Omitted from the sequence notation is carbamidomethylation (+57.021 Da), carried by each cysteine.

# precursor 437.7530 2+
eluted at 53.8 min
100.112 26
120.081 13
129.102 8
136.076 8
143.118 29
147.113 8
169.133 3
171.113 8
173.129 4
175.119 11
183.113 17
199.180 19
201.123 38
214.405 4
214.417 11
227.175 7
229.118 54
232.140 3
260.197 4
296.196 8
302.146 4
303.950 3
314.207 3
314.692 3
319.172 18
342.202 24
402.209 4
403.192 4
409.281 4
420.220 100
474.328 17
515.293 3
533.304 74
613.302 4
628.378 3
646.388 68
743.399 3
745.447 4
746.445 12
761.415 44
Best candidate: LDLLTSGR
Confidence: very high
Mods: none
Formula: C37H67N11O13
Theoretical neutral mass: 873.4920 Da
Intensity explained: 71%
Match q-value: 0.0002
Precursor neutral mass: 873.491 Da
Residues the ladder does not order: none
Labelled peaks:
mz,ion
175.12,y1
199.18,internal-LL-CO
201.12,a2
227.18,internal-LL
229.12,b2
232.14,y2
302.15,y3-NH3
314.21,a3
314.69,y6-H2O++
319.17,y3
342.20,b3
402.21,y4-H2O
403.19,y4-NH3
420.22,y4
515.29,y5-H2O
533.30,y5
628.38,y6-H2O
646.39,y6
743.40,y7-H2O
761.42,y7

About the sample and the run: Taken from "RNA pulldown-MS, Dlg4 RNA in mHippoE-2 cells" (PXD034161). Origin (species): Mus musculus. Conditions of this sample: strain: mHippoE-2; material: hippocampal cell line lysate; extract: RNA pulldown, streptavidin-agarose, biotin elution. The proteins had been digested by trypsin. The experiment used Q Exactive HF as its mass spectrometer.